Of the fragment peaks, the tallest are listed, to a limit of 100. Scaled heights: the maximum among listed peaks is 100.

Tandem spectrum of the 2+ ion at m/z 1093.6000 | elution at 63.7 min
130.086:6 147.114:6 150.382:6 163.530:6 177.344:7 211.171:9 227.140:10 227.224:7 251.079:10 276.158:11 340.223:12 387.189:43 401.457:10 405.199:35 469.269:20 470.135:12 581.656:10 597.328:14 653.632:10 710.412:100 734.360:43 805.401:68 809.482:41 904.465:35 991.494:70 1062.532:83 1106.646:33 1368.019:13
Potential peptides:
- [+42.0106]-LALEQLVTTIASVADTIEEK, 99%
Molecular formula: C96H164N22O35
Precursor mass error: +5.7 ppm
Matched intensity: 86%
Backbone bonds with an ion: 14 of 19
Protein: Ran-binding protein 6 (RANBP6, O60518)
Organism: Homo sapiens
Fragment ions: 130.086 -> y1-NH3, 147.114 -> y1, 227.140 -> b2, 276.158 -> y2, 340.223 -> b3, 387.189 -> y3-H2O, 405.199 -> y3, 469.269 -> b4, 597.328 -> b5, 710.412 -> b6, 734.360 -> y6, 805.401 -> y7, 809.482 -> b7, 904.465 -> y8, 991.494 -> y9, 1062.532 -> y10, 1106.646 -> b10-H2O

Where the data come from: Source species: Homo sapiens. Protease for the digest: trypsin. The experiment used HCD for fragmentation.